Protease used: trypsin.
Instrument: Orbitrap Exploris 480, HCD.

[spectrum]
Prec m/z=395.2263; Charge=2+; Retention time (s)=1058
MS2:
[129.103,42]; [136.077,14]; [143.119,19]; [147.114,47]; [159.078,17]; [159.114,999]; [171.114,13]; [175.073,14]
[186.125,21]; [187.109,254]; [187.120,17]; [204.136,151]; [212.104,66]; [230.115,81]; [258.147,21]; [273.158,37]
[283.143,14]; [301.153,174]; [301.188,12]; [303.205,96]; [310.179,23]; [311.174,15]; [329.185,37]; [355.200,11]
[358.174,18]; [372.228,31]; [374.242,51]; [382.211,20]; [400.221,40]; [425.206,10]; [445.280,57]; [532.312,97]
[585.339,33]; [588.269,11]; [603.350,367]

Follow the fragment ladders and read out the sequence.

In neutral form, the 2+ precursor at m/z 395.2263 has a mass of 788.438 Da.

Take water plus a proton (19.018) as the start and read the y series from the C-terminus:
y1 147.114: +128.096 = K
y2 204.136: +57.022 = G
y3 303.205: +99.069 = V
y4 374.242: +71.037 = A
y5 445.280: +71.038 = A
y6 532.312: +87.032 = S
y7 603.350: +71.038 = A
Last y -> MH+ (whole peptide): 186.10 = maybe W, or S + V; order not shown

With a proton (1.007) as the starting point, the b ladder from the N-terminus reads:
b2 187.109: +186.102 = maybe S + V; order not shown
b3 258.147: +71.038 = A

From these steps alone: <gap 186.102>ASAAVGK.

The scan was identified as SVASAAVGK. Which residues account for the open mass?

The gap of 186.102 is SV, calculated 186.100.
Its calculated mass is 788.439 Da, and the precursor gives 788.438.

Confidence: confident, 99%
Annotated peaks:
159.11: a2
603.35: y7
187.11: b2
301.15: int. ASAA
204.14: y2
532.31: y6
303.21: y3
230.12: int. ASA
212.10: int. ASA-H2O
445.28: y5
374.24: y4
147.11: y1
129.10: y1-H2O
329.19: int. VASA
585.34: y7-H2O
258.15: b3
186.13: y2-H2O
143.12: int. VA-CO
159.08: int. AS
171.11: int. VA